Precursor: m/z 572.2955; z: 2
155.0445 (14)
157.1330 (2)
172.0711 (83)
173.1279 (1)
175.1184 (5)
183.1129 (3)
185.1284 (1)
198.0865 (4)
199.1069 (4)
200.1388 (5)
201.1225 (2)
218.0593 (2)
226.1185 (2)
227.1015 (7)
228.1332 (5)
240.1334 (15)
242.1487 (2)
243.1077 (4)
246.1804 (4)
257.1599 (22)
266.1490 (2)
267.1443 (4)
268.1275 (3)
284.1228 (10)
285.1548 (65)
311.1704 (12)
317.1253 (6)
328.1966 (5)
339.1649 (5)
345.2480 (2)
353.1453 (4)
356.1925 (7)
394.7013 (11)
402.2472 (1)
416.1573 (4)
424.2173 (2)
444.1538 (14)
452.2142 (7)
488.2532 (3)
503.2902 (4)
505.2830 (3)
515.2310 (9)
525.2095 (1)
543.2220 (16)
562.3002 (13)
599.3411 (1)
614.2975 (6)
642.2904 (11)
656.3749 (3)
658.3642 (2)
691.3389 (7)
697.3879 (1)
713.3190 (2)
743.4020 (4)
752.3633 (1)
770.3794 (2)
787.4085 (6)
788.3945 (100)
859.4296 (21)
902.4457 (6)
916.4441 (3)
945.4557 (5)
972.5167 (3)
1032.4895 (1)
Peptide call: GNLAPEGC(+57.02)VVK (99%)
Modifications: carbamidomethylation on C8
Elemental formula: C48H82N14O16S
Theoretical neutral mass: 1142.5754 Da
Error: +0.9 ppm
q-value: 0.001
Protein: Dihydroxy-acid dehydratase (ilvD, D8PIK5)
Residues: 385-395
Residues whose order the peaks leave open: G1-N2, V10-K11
Peak annotations:
mz,ion
155.0445,b(2)-NH3
157.1330,internal-LA-CO
172.0711,b(2)
185.1284,internal-LA
199.1069,internal-PE-CO
200.1388,internal-NL-CO
218.0593,internal-GC(+57.02)
227.1015,internal-PE
228.1332,internal-NL
246.1804,y(2)
257.1599,a(3)
267.1443,b(3)-H2O
268.1275,b(3)-NH3
284.1228,internal-PEG
285.1548,b(3)
317.1253,internal-GC(+57.02)V
328.1966,a(4)
339.1649,b(4)-NH3
345.2480,y(3)
356.1925,b(4)
394.7013,y(7)++
444.1538,internal-PEGC(+57.02)
488.2532,y(4)-NH3
505.2830,y(4)
543.2220,internal-PEGC(+57.02)V
562.3002,y(5)
642.2904,internal-PEGC(+57.02)VV
691.3389,y(6)
770.3794,y(7)-H2O
788.3945,y(7)
859.4296,y(8)
972.5167,y(9)

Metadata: The sample analysed here came from Nitrospira marina Nb-295. Digestion was done with trypsin. Instrument | Q Exactive.